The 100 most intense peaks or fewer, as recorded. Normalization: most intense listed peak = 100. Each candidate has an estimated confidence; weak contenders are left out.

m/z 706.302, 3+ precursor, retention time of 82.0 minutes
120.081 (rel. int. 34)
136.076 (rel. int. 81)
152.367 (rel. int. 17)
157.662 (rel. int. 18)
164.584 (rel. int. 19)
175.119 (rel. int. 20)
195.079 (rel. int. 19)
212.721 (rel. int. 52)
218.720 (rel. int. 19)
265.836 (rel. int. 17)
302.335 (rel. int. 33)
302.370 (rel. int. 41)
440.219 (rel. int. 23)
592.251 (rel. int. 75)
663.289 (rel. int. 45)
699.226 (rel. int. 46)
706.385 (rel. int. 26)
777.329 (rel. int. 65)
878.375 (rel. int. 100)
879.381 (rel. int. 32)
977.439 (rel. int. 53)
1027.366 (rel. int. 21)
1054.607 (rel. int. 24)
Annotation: 175.119 (y1), 592.251 (y5), 663.289 (y6), 777.329 (y7), 878.375 (y8), 977.439 (y9), 1027.366 (b8), 699.226 (b6-18), 120.081 (Imm-F), 136.076 (Imm-Y), 879.381 (y8 13C)
Likeliest peptide: ENDDNEFYIVTNAGC[Carbamidomethyl]AER
Match confidence: good
Intensity explained: 65%
Bonds covered: 7 of 17
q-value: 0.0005
From protein: Aminomethyltransferase, mitochondrial (GCV1, P48015)
Residues: 119-136
Protein's organism: Saccharomyces cerevisiae
Measured neutral mass: 2115.884 Da

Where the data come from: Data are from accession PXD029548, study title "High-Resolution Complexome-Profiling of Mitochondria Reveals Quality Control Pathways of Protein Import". The specimen is from Saccharomyces cerevisiae. Sample conditions: material: isolated mitochondria; extract: digitonin-solubilised protein complexes, blue native gel slice; fraction: gel slice 113. Digestion enzyme: trypsin. Instrument used: Orbitrap Exploris 480.